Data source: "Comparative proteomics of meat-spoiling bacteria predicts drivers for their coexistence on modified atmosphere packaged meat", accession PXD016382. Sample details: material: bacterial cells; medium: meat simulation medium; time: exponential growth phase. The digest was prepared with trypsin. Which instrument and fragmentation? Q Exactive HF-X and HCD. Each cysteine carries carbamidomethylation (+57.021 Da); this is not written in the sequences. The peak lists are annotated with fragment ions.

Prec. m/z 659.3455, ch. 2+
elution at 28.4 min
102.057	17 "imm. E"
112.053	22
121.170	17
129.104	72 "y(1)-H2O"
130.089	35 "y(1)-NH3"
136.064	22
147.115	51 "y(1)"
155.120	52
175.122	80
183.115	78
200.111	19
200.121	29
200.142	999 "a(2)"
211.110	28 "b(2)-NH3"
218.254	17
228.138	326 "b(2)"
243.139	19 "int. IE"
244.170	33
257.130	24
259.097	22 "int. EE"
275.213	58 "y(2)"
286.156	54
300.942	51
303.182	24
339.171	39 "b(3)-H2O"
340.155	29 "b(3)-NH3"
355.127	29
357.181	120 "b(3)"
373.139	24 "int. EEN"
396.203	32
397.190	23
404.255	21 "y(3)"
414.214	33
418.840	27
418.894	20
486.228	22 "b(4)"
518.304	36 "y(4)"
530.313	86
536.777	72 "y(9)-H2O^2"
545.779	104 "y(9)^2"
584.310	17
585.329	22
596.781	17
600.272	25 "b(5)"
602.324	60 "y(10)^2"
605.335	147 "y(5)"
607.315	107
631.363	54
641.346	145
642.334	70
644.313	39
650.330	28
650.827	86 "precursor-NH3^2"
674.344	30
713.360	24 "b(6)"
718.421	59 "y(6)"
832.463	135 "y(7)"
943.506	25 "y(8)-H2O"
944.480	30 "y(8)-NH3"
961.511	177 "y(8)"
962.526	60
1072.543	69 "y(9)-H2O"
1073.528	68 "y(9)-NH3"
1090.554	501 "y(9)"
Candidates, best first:
1. NIEENISNEKK: 0.99
Modifications: none
Molecular formula: C54H92N16O22
Monoisotopic mass: 1316.6572 Da
Error: +14.6 ppm
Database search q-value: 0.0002
Observed mass: 1316.676 Da